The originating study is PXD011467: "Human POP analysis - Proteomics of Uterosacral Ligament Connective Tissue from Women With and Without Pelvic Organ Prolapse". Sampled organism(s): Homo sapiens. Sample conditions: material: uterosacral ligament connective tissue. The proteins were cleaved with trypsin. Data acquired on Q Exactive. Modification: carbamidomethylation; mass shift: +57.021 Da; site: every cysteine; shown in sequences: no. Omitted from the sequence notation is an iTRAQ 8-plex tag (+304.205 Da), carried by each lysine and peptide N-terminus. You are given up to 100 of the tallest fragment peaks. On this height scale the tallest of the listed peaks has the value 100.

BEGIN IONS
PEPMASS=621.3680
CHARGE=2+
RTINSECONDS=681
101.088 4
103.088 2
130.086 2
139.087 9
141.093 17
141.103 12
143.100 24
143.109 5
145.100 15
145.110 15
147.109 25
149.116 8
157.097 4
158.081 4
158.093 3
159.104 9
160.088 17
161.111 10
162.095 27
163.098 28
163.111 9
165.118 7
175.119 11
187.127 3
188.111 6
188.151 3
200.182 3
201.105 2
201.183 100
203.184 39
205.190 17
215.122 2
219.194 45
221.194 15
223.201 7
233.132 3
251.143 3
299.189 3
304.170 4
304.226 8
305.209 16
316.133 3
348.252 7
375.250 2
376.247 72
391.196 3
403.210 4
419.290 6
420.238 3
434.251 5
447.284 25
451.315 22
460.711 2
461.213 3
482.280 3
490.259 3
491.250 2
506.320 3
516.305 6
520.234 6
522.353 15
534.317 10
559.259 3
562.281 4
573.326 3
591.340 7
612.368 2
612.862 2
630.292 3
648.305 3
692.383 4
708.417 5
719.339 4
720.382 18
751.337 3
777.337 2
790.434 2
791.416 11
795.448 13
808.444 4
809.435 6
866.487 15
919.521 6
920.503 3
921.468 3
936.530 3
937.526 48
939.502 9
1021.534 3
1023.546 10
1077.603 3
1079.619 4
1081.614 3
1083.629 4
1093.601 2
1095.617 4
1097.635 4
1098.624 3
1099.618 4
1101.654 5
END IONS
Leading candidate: AASGEAK - 98%
Intensity explained: 27%
Cleavages seen: 6 of 6
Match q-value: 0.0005
Residues whose order the peaks leave open: none
Fragment assignments:
305.209  whole tag
348.252  a1
376.247  b1
419.290  a2
447.284  b2
451.315  y1
506.320  a3
516.305  b3-H2O
522.353  y2
534.317  b3
573.326  b4-H2O
591.340  b4
612.368  parent-H2O²⁺
692.383  a5
708.417  y4
720.382  b5
791.416  b6
795.448  y5
866.487  y6